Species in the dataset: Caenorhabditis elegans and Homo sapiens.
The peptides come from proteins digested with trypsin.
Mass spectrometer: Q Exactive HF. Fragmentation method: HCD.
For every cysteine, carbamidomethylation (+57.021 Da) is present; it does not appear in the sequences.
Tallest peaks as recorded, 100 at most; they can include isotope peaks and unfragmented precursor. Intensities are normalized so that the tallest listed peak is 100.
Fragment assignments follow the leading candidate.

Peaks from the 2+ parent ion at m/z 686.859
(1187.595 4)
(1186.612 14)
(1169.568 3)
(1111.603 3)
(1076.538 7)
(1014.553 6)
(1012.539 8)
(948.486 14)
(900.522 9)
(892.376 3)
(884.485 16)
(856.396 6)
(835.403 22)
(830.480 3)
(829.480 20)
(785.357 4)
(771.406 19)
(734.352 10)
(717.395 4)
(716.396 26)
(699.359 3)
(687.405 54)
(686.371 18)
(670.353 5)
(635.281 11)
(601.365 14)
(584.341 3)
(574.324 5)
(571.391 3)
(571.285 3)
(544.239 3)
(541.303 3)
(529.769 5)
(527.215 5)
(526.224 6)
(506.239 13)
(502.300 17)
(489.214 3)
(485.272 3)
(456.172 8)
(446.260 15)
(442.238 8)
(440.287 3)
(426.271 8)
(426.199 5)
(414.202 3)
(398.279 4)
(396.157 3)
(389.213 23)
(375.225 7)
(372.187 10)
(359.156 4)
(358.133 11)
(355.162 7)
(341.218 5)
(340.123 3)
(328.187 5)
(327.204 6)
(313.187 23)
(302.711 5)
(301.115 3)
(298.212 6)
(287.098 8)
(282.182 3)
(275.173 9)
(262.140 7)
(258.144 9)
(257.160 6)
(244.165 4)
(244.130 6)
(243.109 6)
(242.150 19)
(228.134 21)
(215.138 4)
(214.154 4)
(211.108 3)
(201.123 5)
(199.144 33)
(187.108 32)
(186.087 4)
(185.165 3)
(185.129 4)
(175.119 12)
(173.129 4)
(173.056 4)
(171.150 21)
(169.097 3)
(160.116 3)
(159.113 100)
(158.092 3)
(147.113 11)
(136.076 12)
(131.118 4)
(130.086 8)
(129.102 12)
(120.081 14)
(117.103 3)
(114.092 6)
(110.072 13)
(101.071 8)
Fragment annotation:
159.113	a2
187.108	b2
716.396	y6
389.213	y3
829.480	y7
502.300	y4
601.365	y5
1186.612	y11
129.102	y1-H2O
147.113	y1
372.187	y3-NH3
900.522	y8
275.173	y2
258.144	y2-NH3
456.172	b5-NH3
101.071	immonium Q
130.086	y1-NH3
287.098	internal-GDN
244.130	b3
526.224	b6-H2O
327.204	internal-VLN
257.160	y2-H2O
1014.553	y9
527.215	b6-NH3
328.187	internal-IDV
359.156	b4
717.395	y6 M+1
699.359	y6-NH3
414.202	internal-DNAI
169.097	b2-H2O
301.115	internal-DNA
485.272	y4-NH3
1169.568	y11-NH3
830.480	y7 M+1
544.239	b6
160.116	a2 M+1
584.341	y5-NH3
Proposed sequence: SVGDNAIDVLNQK (99%)
Modifications: none; Chemical formula: C57H97N17O22; Explained intensity: 42%; Cleavages seen: 11 of 12; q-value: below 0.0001; Protein match: ATP-dependent RNA helicase (CELE_F55F8.2, P91340); Residues: 678-690; Species: Caenorhabditis elegans; Measured neutral mass: 1371.703 Da; Stretches of unproven order: S1-V2
Another precursor seems to contribute: VVVQLTVEPM[Oxidation]SR (2+, m/z 687.38): y1 175.119, b2 199.144, b3 298.212, b4 426.271, y4 506.239, y5 635.281, y6 734.352, y7 835.403, y8 948.486, y9 1076.538